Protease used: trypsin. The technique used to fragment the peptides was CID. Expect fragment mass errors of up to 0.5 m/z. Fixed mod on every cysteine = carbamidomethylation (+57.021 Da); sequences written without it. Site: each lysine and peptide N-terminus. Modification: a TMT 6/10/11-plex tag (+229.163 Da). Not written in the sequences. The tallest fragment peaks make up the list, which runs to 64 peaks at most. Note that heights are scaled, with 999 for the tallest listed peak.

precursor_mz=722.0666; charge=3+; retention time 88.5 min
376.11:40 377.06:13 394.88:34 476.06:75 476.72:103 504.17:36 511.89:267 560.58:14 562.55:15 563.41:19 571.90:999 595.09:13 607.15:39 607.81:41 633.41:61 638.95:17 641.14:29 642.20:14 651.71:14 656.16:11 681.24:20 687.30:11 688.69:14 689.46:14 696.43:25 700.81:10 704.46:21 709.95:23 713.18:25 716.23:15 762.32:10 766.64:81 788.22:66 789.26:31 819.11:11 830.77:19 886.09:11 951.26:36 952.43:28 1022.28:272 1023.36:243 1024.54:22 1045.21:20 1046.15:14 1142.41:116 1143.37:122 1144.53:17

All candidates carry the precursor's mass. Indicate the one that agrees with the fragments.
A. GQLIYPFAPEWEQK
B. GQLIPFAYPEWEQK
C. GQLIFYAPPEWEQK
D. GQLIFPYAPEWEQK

Option C.

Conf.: confident
Annotated peaks:
ion	m/z
y7++	571.90
b7+	1022.28
b7++	511.89
y7+	1142.41
b11++	766.64
b5+	788.22
y3+	633.41
y1+	376.11
y8++	607.15
y2+	504.17
b6+	951.26
b5+ isotope	789.26
b4+	641.14
b6+ isotope	952.43
y6+	1045.21
y6+ isotope	1046.15
b4+ isotope	642.20
y1+ isotope	377.06